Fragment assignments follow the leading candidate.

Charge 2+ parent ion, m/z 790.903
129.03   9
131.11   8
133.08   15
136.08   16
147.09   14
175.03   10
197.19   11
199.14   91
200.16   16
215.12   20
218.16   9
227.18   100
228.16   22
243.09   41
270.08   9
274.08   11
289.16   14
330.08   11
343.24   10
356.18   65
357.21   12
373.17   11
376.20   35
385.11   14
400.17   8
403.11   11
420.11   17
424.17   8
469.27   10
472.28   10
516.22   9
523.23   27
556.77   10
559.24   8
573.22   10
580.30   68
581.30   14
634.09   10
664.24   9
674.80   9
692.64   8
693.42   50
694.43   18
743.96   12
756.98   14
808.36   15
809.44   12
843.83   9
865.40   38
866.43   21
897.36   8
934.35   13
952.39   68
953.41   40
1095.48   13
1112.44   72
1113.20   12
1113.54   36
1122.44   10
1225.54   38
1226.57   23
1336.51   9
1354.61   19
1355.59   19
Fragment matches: b2 at 227.18, a2 at 199.14, y11 at 1112.44, y6 at 580.30, y10 at 952.39, b3 at 356.18, y7 at 693.42, y10 iso1 at 953.41, y12 at 1225.54, y9 at 865.40, y4 at 376.20, y5 at 523.23, y12 iso1 at 1226.57, y9 iso1 at 866.43, y13 at 1354.61, y13 iso1 at 1355.59, y7 iso1 at 694.43, y8 at 808.36, y1 at 147.09, y3 at 289.16, y6 iso1 at 581.30, y11-NH3 at 1095.48, b3 iso1 at 357.21, b4 at 469.27, y11^2+ at 556.77, y2 at 218.16, y1-H2O at 129.03
Sequence: ILELC(+57.02)SGDLGFSAAK
Reliability: confident
Mods: carbamidomethylation on C5
Chemical formula: C69H113N17O23S
Matched intensity: 66%
Backbone bonds with an ion: 13 of 14
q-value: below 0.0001
Observed mass: 1579.791 Da
Residues the ladder does not order: none

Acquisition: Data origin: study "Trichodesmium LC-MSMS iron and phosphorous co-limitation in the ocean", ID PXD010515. The origin of the sample is Trichodesmium erythraeum IMS101. The sample: strain: IMS101. enzyme=trypsin. These spectra were measured on Orbitrap Fusion. Low-resolution MS/MS; allow 0.5 m/z on fragment masses.